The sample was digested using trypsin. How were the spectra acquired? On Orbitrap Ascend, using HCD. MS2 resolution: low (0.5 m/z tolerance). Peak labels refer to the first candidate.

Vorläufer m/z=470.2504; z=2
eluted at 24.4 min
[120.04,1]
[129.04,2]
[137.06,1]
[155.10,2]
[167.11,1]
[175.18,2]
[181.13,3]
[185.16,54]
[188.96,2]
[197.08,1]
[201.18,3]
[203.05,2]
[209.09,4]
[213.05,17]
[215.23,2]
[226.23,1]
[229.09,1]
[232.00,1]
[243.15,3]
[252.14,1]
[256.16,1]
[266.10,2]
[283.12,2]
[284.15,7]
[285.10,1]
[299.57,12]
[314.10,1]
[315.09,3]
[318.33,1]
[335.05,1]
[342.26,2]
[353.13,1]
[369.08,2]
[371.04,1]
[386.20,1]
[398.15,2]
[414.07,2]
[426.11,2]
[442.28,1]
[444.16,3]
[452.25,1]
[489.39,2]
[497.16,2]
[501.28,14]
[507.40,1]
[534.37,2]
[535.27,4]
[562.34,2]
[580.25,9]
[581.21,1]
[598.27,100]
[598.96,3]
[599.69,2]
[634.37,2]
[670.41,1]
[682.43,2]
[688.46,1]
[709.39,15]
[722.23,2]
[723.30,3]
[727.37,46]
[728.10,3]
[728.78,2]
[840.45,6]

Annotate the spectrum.
185.16,y1 or a2
213.05,b2
284.15,y2
299.57,y5++
342.26,b3
444.16,y3
501.28,y4
580.25,y5-H2O
581.21,y5-H2O isotope
598.27,y5
709.39,y6-H2O
727.37,y6
840.45,y7

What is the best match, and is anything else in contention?
- VIEPGC[+57.0215]VR[+10.0083]: firm, 99%

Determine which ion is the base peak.
m/z 598.27 is y5: the last 5 residues (PGCVR), charge 1+.

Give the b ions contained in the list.
b2 and b3.

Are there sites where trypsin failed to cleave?
It has none.

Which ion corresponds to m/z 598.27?
Peak at m/z 598.27, assigned y5: the last 5 residues (PGCVR), charge 1+.